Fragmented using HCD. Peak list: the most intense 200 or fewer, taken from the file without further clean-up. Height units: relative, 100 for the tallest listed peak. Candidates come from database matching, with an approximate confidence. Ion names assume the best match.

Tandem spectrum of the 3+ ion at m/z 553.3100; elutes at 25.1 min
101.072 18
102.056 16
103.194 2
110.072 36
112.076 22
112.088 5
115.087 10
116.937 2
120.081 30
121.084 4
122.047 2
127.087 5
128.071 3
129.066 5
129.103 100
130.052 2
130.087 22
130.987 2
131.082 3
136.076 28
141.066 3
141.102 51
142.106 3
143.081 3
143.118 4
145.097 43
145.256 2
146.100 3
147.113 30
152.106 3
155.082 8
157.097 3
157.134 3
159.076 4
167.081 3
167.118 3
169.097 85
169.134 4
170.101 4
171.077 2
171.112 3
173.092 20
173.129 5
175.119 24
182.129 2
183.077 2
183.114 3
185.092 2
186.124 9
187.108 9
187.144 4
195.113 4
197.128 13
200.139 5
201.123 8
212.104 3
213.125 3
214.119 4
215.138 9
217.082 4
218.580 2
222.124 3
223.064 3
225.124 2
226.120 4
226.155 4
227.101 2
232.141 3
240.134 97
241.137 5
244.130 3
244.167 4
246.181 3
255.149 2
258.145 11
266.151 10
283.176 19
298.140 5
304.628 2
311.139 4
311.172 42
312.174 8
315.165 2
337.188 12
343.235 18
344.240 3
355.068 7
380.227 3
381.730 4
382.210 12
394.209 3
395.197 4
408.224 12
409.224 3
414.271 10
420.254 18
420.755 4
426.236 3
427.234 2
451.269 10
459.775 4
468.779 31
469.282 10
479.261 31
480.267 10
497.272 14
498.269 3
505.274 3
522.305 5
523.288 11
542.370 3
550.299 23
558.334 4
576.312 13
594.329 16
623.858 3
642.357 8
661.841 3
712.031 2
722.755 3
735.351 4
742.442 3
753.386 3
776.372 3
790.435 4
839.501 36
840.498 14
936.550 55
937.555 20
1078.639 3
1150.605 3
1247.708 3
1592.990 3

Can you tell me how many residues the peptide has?
It contains 18 residues.

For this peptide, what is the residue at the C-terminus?
It is lysine (K).

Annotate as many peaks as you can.
y1 (147.113); y2 (246.181); y3 (343.235); y4 (414.271); y5 (542.370); y7 (742.442); y8 (839.501); y8++ (420.254); y9 (936.550); y9++ (468.779); y11 (1078.639); y13++ (623.858); b2 (173.092); y1-H2O (129.103); y1-NH3 (130.087); y9-H2O++ (459.775); b2-H2O (155.082); b5-H2O (394.209); a2 (145.097); AAA internal (214.119); APA internal (240.134); APP internal (266.151); PAE internal (298.140); APAA internal (311.172); PAAP internal (337.188); PAAPA internal (408.224); PAEK internal (426.236); PAAPAA internal (479.261); PAEKA internal (497.272); PAAAPP internal (505.274); PPAEK internal (523.288); PPAEKA internal (594.329); imm E (102.056); a2 isotope (146.100); APA internal isotope (241.137); APAA internal isotope (312.174); y3 isotope (344.240); PAAPA internal isotope (409.224); y8++ isotope (420.755); y9++ isotope (469.282); PAAPAA internal isotope (480.267); y8 isotope (840.498); y9 isotope (937.555)

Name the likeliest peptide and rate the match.
TAPAAPAAAPPAEKAPVK
Probability correct: 90%

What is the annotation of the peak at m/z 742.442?
m/z 742.442: y7, the last 7 residues (AEKAPVK), charge 1+.